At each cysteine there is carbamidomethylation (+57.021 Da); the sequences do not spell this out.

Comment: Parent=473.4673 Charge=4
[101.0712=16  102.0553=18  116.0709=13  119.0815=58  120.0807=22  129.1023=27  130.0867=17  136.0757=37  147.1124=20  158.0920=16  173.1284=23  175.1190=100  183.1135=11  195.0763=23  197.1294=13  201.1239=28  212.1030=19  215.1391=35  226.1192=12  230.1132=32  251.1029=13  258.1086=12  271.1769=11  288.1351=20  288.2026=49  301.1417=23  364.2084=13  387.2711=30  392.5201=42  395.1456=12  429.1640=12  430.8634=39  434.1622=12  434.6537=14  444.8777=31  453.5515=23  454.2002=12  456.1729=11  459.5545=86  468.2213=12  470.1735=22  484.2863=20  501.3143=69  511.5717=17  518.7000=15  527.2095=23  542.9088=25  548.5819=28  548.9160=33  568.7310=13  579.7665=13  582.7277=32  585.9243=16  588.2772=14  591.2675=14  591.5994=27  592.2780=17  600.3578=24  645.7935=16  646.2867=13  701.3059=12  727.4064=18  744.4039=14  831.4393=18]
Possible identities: {"TQELEDNAPQPENVLR and a calcium ion in place of two protons (+37.947 Da), position not fixed by the fragments": 0.40}
Assignments:
mz,ion
175.1190,y_1
288.2026,y_2
387.2711,y_3
501.3143,y_4
727.4064,y_6
364.2084,y_6++
645.7935,y_11++
230.1132,b_2
158.0920,y_1-NH3
271.1769,y_2-NH3
484.2863,y_4-NH3
701.3059,y_12-H2O++
212.1030,b_2-H2O
101.0712,imm. Q
102.0553,imm. E

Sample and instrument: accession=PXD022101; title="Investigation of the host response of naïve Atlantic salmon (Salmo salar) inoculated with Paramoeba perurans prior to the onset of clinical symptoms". Species sampled: Salmo salar. Recorded for this sample: material: blood serum. Protein cleavage by trypsin. Setup: Q Exactive, HCD.